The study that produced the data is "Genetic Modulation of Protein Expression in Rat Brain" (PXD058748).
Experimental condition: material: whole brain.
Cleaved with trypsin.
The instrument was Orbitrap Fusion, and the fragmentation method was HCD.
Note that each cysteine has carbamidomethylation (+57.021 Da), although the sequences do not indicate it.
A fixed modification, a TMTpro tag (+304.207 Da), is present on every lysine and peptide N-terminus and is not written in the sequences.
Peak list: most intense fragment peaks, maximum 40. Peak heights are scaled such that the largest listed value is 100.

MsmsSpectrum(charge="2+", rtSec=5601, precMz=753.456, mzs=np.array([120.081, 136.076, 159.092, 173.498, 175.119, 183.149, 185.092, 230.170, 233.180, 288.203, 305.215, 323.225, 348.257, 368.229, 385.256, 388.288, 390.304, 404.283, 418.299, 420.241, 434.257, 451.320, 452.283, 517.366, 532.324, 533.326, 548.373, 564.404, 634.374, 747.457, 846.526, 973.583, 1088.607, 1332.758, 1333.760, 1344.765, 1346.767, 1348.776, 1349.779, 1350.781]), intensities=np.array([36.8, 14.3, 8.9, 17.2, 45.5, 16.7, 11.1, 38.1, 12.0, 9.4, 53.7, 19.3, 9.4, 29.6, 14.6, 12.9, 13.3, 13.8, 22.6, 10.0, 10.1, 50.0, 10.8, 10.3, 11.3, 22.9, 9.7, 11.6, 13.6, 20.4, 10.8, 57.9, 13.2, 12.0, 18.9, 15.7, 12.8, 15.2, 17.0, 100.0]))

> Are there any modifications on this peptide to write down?
None.

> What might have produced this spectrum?
LDTLVQFPIR (0.99)

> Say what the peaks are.
imm(F) at 120.081; y1 at 175.119; y2 at 288.203; intact tag at 305.215; y3-NH3 at 368.229; y3 at 385.256; a1 at 390.304; b1 at 418.299; y4 at 532.324; b2 at 533.326; b3 at 634.374; b4 at 747.457; b5 at 846.526; y8 at 973.583; y9 at 1088.607

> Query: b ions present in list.
b1, b2, b3, b4 and b5.

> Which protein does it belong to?
Ubiquitin carboxyl-terminal hydrolase 11 (Usp11, Q5D006), residues 800 to 809.